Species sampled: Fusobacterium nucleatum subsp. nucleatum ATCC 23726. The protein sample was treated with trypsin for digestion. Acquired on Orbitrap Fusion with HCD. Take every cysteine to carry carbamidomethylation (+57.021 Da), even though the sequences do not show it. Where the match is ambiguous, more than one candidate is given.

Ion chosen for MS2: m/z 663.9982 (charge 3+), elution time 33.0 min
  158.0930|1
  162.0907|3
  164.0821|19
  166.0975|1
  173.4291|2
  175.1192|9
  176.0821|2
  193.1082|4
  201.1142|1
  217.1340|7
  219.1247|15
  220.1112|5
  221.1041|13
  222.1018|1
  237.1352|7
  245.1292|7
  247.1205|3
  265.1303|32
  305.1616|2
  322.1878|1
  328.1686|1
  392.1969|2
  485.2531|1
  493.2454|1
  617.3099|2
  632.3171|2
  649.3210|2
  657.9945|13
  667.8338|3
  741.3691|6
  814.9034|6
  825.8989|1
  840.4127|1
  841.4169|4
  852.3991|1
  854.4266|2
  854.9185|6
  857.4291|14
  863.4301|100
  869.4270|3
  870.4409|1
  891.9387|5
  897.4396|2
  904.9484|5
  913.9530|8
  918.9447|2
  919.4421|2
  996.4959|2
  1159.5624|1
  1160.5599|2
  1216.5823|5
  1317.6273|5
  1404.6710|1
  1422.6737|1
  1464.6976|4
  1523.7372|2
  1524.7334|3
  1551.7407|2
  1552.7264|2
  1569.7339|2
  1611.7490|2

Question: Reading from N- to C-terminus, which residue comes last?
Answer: Arginine, i.e. R.

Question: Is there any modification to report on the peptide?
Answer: Modified: yes (an acetaldehyde adduct on the N-terminus).

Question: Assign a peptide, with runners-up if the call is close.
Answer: [Delta:H(2)C(2)]-HTPFFTGYRPQFYFR
Confidence in the match: high, 85%

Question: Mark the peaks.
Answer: 158.0930: y1-NH3 | 164.0821: b1 | 175.1192: y1 | 217.1340: internal PF-CO | 237.1352: a2 | 245.1292: internal PF | 247.1205: b2-H2O | 265.1303: b2 | 305.1616: y2-NH3 | 322.1878: y2 | 392.1969: internal PFF | 485.2531: y3 | 493.2454: internal TPFF | 617.3099: y9++ | 632.3171: y4 | 657.9945: precursor-H2O+++ | 667.8338: y10++ | 741.3691: y11++ | 814.9034: y12++ | 825.8989: b13-H2O++ | 840.4127: y6-NH3 | 854.4266: y13-H2O++ | 854.9185: y13-NH3++ | 857.4291: y6 | 863.4301: y13++ | 904.9484: y14-H2O++ | 913.9530: y14++ | 996.4959: y7-NH3 | 1159.5624: y8-NH3 | 1160.5599: y8-NH3 M+1 | 1216.5823: y9-NH3 | 1317.6273: y10-NH3 | 1464.6976: y11-NH3

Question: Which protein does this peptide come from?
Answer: Elongation factor Tu (tuf, Q8R603), residues 320 to 334.